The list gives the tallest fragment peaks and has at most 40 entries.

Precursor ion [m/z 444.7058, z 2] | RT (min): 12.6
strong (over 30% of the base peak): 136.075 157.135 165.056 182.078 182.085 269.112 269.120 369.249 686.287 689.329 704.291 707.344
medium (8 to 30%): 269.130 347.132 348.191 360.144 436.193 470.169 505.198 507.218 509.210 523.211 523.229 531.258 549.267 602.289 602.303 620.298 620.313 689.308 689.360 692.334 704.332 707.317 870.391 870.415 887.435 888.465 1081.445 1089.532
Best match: AIYGGSASY (confidence 0.99)
Elemental formula: C40H57N9O14
Share of listed intensity explained: 56%
Cleavages seen: 5 of 8
Observed mass: 887.397 Da
Annotated peaks: y7 at 704.291 | imm Y at 136.075 | b8 at 707.344 | y1 at 182.078 | b8-H2O at 689.329 | y2 at 269.112 | a2 at 157.135 | y7-H2O at 686.287 | b7 at 620.298 | y6-H2O at 523.211 | b6-H2O at 531.258 | parent-NH3 2+ at 436.193 | b6 at 549.267 | b7-H2O at 602.289 | b3 at 348.191

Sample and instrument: Source organism: Homo sapiens. Digestion protocol: none (no protease). Acquired on TripleTOF 5600.